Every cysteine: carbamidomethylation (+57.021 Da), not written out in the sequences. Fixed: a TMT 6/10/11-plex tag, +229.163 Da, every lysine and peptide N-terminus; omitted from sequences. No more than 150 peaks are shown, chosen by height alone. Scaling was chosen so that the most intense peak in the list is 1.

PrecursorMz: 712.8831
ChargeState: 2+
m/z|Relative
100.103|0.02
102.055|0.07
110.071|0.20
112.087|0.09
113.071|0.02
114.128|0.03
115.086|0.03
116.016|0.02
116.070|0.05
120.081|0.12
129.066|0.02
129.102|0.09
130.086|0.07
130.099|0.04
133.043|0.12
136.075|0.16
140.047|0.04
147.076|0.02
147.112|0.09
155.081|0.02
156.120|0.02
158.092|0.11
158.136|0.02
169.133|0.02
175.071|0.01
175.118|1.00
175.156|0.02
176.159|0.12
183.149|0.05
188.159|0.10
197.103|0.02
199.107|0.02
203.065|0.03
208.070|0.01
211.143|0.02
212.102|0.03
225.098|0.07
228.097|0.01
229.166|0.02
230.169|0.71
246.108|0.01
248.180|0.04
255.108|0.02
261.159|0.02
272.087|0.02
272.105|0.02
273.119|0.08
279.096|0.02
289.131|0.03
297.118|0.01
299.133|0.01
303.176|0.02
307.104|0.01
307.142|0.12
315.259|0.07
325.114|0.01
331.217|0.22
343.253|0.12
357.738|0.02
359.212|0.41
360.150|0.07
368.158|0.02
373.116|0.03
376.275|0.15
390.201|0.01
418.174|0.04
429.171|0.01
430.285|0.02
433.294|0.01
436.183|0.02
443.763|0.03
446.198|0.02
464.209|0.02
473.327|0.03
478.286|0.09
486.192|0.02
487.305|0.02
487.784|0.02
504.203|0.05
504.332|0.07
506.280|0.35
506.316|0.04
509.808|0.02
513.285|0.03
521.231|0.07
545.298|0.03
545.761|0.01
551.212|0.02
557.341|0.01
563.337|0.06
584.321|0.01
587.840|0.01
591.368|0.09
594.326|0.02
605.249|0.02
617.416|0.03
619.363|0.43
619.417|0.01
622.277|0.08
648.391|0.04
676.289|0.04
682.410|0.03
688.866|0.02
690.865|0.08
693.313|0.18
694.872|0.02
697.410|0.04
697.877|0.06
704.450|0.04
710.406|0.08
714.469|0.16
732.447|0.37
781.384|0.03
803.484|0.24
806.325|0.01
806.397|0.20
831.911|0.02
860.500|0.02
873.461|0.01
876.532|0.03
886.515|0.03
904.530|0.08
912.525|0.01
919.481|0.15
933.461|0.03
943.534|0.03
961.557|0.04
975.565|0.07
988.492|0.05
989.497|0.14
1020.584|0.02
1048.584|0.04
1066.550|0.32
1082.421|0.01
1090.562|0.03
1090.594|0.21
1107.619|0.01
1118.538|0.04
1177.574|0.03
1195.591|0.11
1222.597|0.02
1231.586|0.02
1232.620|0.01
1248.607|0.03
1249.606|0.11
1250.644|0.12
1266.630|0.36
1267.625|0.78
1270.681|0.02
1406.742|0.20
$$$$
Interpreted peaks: 175.118 = y1 +R, 464.209 = y4 +SSD, 521.231 = y5 +G, 622.277 = y6 +T, 693.313 = y7 +A, 806.397 = y8 +L, 919.481 = y9 +L, 1066.550 = y10 +F, 359.212 = b1 +E, 506.280 = b2 +F, 619.363 = b3 +L, 732.447 = b4 +L, 803.484 = b5 +A, 904.530 = b6 +T, 961.557 = b7 +G, 1048.584 = b8 +S, 1250.644 = b10 +SD, 158.092 = y1-NH3, 273.119 = y2-NH3, 360.150 = y3-NH3, 446.198 = y4-H2O, 504.203 = y5-NH3, 605.249 = y6-NH3, 676.289 = y7-NH3, 886.515 = b6-H2O, 943.534 = b7-H2O, 331.217 = a1, 478.286 = a2, 591.368 = a3, 704.450 = a4, 876.532 = a6, 1020.584 = a8, 147.076 = int SS-CO, 175.071 = int SS, 203.065 = int SD, 228.097 = int TGS-H2O, 246.108 = int TGS, 261.159 = int FL, 102.055 = Imm-E, 112.087 = Imm-R-NH3, 120.081 = Imm-F, 230.169 = tag ion
Putative peptide: EFLLATGSSDR
Certainty: 0.99
Molecular formula: C59[13C]4H102N15[15N]O21 | Error: +0.5 ppm | Matched intensity: 51% | Bond coverage: 9 of 10 | Organism: Nematostella vectensis | Precursor neutral mass: 1423.752 Da

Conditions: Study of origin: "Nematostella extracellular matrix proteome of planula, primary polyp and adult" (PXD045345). The material is from Nematostella vectensis. Experimental condition: material: decellularized mesoglea (extracellular matrix). Enzymatic digestion was performed using trypsin. Spectrometer: Q Exactive.